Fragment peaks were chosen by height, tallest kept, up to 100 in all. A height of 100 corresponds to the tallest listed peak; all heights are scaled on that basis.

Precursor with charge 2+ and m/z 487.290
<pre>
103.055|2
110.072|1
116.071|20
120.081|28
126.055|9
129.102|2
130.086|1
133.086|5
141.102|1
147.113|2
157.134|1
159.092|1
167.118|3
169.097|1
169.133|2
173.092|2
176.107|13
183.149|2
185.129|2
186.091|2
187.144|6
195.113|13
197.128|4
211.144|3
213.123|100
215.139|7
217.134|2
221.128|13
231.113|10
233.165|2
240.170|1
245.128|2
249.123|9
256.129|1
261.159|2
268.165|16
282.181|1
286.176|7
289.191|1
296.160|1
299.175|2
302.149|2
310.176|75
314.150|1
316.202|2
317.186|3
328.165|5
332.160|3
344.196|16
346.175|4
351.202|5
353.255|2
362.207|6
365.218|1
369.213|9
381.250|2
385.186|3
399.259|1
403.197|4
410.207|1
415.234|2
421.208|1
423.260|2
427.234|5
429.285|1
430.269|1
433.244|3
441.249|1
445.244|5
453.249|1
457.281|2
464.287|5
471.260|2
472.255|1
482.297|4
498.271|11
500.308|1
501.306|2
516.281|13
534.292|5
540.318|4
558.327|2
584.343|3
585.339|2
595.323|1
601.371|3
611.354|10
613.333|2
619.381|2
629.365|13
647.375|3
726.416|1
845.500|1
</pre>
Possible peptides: {"GPLPVVTYK": "95%"}
Elemental formula: C47H76N10O12
Calculated mass: 972.5644 Da
Bond coverage: 5 of 8
Protein's organism: Mus musculus
Explained peaks:
* 147.113 = y1+
* 310.176 = y2+
* 268.165 = b3+
* 365.218 = b4+
* 464.287 = b5+
* 129.102 = y1-H2O+
* 130.086 = y1-NH3+
* 240.170 = a3+

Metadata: The analysed material came from Mus musculus. Conditions of this sample: fraction: SAX fraction pH 11. Peptides were produced with trypsin as the protease. The technique used to fragment the peptides was HCD.